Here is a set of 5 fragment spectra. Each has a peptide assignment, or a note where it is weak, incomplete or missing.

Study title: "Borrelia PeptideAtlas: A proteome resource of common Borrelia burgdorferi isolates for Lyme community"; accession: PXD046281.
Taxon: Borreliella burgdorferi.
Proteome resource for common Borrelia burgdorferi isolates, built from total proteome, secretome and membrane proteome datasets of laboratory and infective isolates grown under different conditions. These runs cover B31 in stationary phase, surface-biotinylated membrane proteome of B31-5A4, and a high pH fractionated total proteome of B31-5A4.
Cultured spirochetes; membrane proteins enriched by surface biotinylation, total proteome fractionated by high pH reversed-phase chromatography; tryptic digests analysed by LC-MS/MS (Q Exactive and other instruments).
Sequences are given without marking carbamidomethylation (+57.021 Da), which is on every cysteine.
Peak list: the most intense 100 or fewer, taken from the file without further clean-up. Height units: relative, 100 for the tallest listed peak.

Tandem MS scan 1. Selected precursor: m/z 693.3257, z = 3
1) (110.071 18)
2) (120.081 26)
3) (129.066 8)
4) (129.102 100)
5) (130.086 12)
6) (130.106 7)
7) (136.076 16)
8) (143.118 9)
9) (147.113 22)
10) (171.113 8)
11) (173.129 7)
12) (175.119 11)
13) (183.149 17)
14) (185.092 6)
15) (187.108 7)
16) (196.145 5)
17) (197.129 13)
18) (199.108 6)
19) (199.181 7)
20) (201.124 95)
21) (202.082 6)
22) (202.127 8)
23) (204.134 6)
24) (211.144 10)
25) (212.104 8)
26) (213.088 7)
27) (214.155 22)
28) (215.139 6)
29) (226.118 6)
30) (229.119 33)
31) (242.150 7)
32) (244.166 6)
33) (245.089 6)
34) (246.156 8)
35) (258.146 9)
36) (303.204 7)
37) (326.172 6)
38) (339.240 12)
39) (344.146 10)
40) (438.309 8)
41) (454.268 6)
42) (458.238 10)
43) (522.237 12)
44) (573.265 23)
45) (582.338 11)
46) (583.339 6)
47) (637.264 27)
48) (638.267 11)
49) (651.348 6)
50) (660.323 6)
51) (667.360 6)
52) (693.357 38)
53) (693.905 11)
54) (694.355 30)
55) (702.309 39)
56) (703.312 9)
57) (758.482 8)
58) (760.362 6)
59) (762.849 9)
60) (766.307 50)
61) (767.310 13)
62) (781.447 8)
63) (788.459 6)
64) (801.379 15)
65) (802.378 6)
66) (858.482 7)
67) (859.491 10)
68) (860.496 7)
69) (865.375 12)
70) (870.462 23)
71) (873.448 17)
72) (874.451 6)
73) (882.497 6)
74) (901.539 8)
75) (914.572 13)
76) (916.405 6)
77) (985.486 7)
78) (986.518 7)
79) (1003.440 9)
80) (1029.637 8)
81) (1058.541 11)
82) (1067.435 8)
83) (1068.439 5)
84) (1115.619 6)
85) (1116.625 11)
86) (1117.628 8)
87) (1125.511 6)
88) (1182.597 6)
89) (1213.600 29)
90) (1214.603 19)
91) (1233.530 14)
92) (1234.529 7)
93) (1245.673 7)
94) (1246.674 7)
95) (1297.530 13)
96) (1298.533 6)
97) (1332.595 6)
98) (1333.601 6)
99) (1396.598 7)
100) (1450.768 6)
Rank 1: DLDPIKVTESDVEDEM(ox)AR (confident, 99%)
Mods: oxidation on M16
Explained intensity: 45%
Bond coverage: 13 of 17
Peak labels:
201.12 → a2
766.31 → y6
702.31 → y6-CH4SO
229.12 → b2
1213.60 → b11
637.26 → y5
573.27 → y5-CH4SO
1214.60 → b11 M+1
801.38 → y7-CH4SO
1233.53 → y11-CH4SO
767.31 → y6 M+1
1297.53 → y11
522.24 → y4
865.38 → y7
339.24 → int(PIK)
175.12 → y1
638.27 → y5 M+1
344.15 → b3
458.24 → y4-CH4SO
703.31 → y6-CH4SO M+1
762.85 → y13++
1003.44 → y9-CH4SO
1067.44 → y9
246.16 → y2
438.31 → int(PIKV)
202.13 → a2 M+1
781.45 → b7
1234.53 → y11-CH4SO M+1
1396.60 → y12
802.38 → y7-CH4SO M+1
454.27 → int(DPIK)
1298.53 → y11 M+1
1333.60 → y12-CH4SO M+1
1332.60 → y12-CH4SO
326.17 → int(LDP)
916.41 → y8-CH4SO
882.50 → b8
1068.44 → y9 M+1

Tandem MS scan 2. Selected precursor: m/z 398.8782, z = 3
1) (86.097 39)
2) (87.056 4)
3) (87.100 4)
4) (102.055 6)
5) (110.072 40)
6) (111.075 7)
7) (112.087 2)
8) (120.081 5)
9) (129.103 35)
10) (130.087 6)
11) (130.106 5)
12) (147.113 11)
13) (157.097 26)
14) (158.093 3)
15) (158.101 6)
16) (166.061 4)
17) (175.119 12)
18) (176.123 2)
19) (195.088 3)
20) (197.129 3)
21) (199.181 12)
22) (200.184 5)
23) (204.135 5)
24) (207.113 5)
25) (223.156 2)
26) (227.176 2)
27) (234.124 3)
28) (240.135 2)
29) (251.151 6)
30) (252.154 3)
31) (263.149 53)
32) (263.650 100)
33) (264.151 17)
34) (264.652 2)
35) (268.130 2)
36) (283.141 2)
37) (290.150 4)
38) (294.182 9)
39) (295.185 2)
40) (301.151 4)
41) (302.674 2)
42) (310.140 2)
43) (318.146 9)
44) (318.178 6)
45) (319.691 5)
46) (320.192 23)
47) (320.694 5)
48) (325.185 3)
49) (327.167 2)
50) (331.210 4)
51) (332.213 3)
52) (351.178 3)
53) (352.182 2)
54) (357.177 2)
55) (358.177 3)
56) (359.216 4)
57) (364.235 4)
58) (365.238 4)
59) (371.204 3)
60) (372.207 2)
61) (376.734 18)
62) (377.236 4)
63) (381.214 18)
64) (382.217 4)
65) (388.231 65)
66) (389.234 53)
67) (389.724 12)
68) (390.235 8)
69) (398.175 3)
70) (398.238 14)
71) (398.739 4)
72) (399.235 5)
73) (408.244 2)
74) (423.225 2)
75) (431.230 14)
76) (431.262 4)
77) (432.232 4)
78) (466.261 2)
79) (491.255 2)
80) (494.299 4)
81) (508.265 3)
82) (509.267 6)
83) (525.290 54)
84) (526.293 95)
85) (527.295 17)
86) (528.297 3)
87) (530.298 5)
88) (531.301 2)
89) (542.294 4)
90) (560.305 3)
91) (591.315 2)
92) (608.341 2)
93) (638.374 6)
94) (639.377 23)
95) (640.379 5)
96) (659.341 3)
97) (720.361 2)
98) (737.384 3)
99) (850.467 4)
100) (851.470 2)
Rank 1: no reliable match

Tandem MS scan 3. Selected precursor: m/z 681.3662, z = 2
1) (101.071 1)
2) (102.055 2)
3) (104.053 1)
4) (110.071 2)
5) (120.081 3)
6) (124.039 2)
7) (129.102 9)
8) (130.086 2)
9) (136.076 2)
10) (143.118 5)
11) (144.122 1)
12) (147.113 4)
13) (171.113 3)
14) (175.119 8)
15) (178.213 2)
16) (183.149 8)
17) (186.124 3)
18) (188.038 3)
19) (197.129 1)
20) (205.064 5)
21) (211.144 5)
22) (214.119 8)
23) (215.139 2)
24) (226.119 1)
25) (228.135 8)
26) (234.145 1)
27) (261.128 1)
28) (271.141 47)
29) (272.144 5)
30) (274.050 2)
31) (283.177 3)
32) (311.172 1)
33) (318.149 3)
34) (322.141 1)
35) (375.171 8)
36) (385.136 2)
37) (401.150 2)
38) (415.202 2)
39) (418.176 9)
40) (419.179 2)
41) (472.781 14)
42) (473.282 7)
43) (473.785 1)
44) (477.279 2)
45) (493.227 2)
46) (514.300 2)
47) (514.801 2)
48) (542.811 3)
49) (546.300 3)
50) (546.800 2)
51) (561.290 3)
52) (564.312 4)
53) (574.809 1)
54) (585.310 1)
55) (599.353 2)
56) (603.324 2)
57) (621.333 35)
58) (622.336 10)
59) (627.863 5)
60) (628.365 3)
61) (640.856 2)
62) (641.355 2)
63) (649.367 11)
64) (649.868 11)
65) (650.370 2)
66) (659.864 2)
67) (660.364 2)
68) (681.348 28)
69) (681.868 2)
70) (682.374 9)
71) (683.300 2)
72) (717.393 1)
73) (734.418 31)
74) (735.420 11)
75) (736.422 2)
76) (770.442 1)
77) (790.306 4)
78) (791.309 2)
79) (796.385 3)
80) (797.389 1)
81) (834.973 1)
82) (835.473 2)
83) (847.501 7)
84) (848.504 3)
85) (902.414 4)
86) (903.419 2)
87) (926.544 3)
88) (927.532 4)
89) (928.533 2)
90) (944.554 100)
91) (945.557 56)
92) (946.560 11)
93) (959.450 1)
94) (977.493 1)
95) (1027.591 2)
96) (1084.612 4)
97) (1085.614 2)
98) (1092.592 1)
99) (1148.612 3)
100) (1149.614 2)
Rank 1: (ac)-GLGM(ox)PIIGSSSKR picked at isotope +1 (confident, 99%)
Mods: acetylation on the N-terminus and oxidation on M4
Explained intensity: 60%
Bond coverage: 9 of 12
Peak labels:
944.55 → y9
945.56 → y9 M+1
621.33 → y6
734.42 → y7
472.78 → y9++
946.56 → y9 M+2
735.42 → y7 M+1
622.34 → y6 M+1
183.15 → int(PI-CO)
175.12 → y1
473.28 → y9++ M+1
847.50 → y8
143.12 → int(LG-CO)
205.06 → int(GM(ox))
211.14 → int(PI)
1084.61 → y11-CH4SO
927.53 → y9-NH3
564.31 → y5
171.11 → int(LG)
848.50 → y8 M+1
318.15 → int(LGM(ox))
542.81 → y11-CH4SO++
546.30 → y10++
1148.61 → y11
926.54 → y9-H2O
1085.61 → y11-CH4SO M+1
1027.59 → y10-CH4SO
928.53 → y9-NH3 M+1
477.28 → y4
514.30 → y10-CH4SO++
514.80 → y10-CH4SO++ M+1
1149.61 → y11 M+1
736.42 → y7 M+2
546.80 → y10++ M+1
415.20 → int(LGM(ox)P)
603.32 → y6-H2O
104.05 → immonium M
717.39 → y7-NH3
144.12 → int(LG-CO) M+1
574.81 → y11++
311.17 → y6++
473.79 → y9++ M+2

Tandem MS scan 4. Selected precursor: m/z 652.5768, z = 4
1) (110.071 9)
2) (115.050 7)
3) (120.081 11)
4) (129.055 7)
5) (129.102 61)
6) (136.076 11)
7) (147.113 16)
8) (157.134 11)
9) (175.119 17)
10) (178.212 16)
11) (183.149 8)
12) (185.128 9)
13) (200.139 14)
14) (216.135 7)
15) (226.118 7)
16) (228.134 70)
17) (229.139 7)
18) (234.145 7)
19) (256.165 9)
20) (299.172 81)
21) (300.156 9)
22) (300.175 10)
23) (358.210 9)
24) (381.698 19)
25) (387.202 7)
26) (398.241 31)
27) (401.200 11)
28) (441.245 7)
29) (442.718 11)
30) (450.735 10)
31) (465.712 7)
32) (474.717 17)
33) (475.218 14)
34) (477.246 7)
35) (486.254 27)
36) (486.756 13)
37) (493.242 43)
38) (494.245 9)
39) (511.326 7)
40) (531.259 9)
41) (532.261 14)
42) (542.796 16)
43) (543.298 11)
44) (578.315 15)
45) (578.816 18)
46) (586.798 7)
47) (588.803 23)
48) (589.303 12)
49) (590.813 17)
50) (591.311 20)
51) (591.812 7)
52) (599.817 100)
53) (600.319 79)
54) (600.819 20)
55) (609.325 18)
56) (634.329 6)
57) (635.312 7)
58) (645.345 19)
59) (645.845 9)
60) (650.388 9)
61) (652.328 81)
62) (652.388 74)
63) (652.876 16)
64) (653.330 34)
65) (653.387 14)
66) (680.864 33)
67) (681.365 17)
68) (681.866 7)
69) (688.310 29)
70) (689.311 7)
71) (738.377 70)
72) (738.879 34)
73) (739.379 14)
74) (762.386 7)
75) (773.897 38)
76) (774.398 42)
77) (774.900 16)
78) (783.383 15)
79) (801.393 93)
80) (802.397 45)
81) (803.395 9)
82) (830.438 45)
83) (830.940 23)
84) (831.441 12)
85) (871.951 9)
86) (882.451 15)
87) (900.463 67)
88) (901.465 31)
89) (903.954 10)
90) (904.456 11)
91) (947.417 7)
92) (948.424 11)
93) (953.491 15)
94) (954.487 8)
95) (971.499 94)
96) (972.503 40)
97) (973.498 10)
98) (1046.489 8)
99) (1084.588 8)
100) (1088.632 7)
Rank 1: KHTSSPYM(ox)LADALIVSDTTNRDR (confident, 99%)
Mods: oxidation on M8
Explained intensity: 35%
Bond coverage: 10 of 22
Peak labels:
801.39 → b7
738.38 → y13++
802.40 → b7 M+1
830.44 → y15++
774.40 → y14++ M+1
773.90 → y14++
738.88 → y13++ M+1
680.86 → y12++
588.80 → y10++
830.94 → y15++ M+1
645.35 → y11++
381.70 → y6++
681.37 → y12++ M+1
474.72 → b8++
175.12 → y1
774.90 → y14++ M+2
783.38 → b7-H2O
739.38 → y13++ M+2
532.26 → y9++
475.22 → b8++ M+1
831.44 → y15++ M+2
589.30 → y10++ M+1
904.46 → y16++ M+1
401.20 → b7++
136.08 → immonium Y
948.42 → b8
903.95 → y16++
531.26 → b9++
110.07 → immonium H
645.85 → y11++ M+1
300.16 → int(LAD)
803.40 → b7 M+2
871.95 → y16-CH4SO++
1046.49 → y9-NH3
465.71 → b8-H2O++
947.42 → y8-NH3
762.39 → y6
681.87 → y12++ M+2

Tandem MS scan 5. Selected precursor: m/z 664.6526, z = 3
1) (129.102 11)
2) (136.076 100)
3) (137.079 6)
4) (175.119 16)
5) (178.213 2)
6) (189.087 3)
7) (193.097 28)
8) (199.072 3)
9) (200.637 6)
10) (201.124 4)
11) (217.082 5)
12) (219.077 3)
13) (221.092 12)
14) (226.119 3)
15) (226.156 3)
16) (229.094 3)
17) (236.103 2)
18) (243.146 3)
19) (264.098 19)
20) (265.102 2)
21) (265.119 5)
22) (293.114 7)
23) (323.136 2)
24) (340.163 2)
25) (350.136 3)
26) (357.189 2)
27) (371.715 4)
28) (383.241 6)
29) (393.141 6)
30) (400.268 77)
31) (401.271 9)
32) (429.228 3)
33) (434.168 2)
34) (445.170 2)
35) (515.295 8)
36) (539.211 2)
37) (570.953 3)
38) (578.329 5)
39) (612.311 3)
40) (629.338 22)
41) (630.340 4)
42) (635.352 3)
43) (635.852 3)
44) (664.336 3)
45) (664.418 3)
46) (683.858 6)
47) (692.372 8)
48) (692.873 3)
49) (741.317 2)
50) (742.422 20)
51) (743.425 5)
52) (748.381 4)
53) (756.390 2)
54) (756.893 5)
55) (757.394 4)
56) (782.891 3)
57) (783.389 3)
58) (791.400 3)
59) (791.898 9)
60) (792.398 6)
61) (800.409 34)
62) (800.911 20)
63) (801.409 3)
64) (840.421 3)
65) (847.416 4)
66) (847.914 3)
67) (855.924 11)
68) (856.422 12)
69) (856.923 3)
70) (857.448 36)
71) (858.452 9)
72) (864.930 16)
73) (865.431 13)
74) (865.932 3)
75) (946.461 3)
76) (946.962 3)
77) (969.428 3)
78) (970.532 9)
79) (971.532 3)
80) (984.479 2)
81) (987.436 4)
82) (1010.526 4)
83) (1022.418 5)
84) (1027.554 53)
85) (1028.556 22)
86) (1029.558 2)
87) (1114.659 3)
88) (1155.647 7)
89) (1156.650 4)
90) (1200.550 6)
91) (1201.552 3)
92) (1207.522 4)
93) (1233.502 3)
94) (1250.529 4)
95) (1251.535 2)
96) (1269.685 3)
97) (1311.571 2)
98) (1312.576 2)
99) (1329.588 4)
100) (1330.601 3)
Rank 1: (ac)-GYESENNKGIDINDPKR picked at isotope +1 (confident, 99%)
Mods: acetylation on the N-terminus
Explained intensity: 78%
Bond coverage: 15 of 16
Peak labels:
136.08 → immonium Y
400.27 → y3
1027.55 → y9
857.45 → y7
800.41 → y14++
629.34 → y5
1028.56 → y9 M+1
800.91 → y14++ M+1
742.42 → y6
864.93 → y15++
175.12 → y1
865.43 → y15++ M+1
856.42 → y15-H2O++ M+1
855.92 → y15-H2O++
791.90 → y14-NH3++
401.27 → y3 M+1
970.53 → y8
858.45 → y7 M+1
515.30 → y4
692.37 → y12++
1155.65 → y10
293.11 → int(YE)
792.40 → y14-NH3++ M+1
137.08 → immonium Y M+1
200.64 → y3++
383.24 → y3-NH3
683.86 → y12-NH3++
756.89 → y13++
578.33 → y10++
217.08 → int(ES)
265.12 → int(YE-CO)
743.43 → y6 M+1
630.34 → y5 M+1
748.38 → y13-NH3++
1156.65 → y10 M+1
757.39 → y13++ M+1
371.72 → y6++
1010.53 → y9-NH3
946.46 → y16++
840.42 → y7-NH3
229.09 → int(NN)
429.23 → y7++
243.15 → int(NK)
946.96 → y16++ M+1
856.92 → y15-H2O++ M+2
612.31 → y5-NH3
635.85 → y11++ M+1
226.16 → int(PK)
199.07 → int(ES-H2O)
692.87 → y12++ M+1
801.41 → y14++ M+2
635.35 → y11++
1269.69 → y11
971.53 → y8 M+1
865.93 → y15++ M+2
189.09 → int(ES-CO)
791.40 → y14-H2O++
1029.56 → y9 M+2
357.19 → int(NNK)
445.17 → int(SENN)